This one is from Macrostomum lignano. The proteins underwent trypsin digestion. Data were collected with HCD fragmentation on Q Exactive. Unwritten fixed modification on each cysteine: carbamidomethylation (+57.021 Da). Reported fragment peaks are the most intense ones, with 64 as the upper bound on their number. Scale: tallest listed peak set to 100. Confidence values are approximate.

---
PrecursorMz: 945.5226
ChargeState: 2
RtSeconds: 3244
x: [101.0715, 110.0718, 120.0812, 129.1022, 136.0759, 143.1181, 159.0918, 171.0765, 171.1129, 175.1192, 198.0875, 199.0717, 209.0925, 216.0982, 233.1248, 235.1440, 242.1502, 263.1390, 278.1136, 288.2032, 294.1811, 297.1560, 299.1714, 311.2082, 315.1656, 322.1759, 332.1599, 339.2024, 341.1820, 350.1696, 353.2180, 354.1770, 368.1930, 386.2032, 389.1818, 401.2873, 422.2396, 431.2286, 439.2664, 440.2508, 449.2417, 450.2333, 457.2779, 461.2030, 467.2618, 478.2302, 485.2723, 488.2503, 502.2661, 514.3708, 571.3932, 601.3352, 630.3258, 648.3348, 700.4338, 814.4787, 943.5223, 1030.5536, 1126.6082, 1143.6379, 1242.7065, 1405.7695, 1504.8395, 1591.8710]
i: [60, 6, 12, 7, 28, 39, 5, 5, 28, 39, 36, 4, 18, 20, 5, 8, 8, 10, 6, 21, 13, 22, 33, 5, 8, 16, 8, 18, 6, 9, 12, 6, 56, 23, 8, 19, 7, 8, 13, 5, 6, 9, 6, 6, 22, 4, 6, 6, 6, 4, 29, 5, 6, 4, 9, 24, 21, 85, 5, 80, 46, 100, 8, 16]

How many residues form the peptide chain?
It has 17 residues.

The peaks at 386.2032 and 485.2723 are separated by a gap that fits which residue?
Gap of 99.0691 observed, consistent with residue mass 99.0684 for valine (V).

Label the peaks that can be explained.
{"y1": 175.1192, "y2": 288.2032, "y3": 401.2873, "y4": 514.3708, "y5": 571.3932, "y6": 700.4338, "y7": 814.4787, "y8": 943.5223, "y9": 1030.5536, "y10": 1143.6379, "y11": 1242.7065, "y12": 1405.7695, "y13": 1504.8395, "y14": 1591.8710, "b2": 171.1129, "b3": 299.1714, "b4": 386.2032, "b5": 485.2723, "b6": 648.3348, "y10-17": 1126.6082, "b4-18": 368.1930, "b5-18": 467.2618, "b6-18": 630.3258, "a2": 143.1181, "a5": 457.2779, "QS-18 internal": 198.0875, "QS internal": 216.0982, "VY-28 internal": 235.1440, "IQ internal": 242.1502, "VY internal": 263.1390, "QSV-18 internal": 297.1560, "QSV internal": 315.1656, "SVY-18 internal": 332.1599, "SVY internal": 350.1696, "SVYV internal": 449.2417, "QSVY internal": 478.2302, "Imm-Q": 101.0715, "Imm-Y": 136.0759}

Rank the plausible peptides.
GIQSVYVLSENEGLILR, near certain, 99%

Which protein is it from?
Major vault protein (A0A1I8JD39), residues 326 to 342; the same sequence is also encoded elsewhere (other genes: 2).

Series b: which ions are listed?
b2, b3, b4, b5 and b6.